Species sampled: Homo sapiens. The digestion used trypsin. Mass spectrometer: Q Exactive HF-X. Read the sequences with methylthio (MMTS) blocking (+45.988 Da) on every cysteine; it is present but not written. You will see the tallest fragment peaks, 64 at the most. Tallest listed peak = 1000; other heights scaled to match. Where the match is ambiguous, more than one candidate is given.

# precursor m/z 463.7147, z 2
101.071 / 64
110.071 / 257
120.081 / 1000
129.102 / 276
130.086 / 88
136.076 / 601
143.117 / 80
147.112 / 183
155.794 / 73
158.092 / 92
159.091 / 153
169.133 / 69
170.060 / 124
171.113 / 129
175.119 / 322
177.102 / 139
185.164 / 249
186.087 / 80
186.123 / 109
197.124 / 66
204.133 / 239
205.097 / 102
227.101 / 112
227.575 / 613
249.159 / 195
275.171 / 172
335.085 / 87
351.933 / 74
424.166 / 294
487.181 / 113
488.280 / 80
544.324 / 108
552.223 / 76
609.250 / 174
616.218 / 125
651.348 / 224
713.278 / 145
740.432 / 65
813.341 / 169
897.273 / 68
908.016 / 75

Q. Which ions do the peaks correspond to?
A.
  147.112 y1
  204.133 y2
  275.171 y3
  424.166 y4
  552.223 y5
  609.250 y6
  813.341 y8
  171.113 b2
  129.102 y1-H2O
  130.086 y1-NH3
  186.123 y2-H2O
  143.117 a2
  335.085 int GQC
  101.071 Q immonium
  120.081 F immonium

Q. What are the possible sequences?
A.
  IGFGQCAGK (confidence 0.99)

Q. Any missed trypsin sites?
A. It has none.

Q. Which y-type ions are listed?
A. y1, y2, y3, y4, y5, y6 and y8.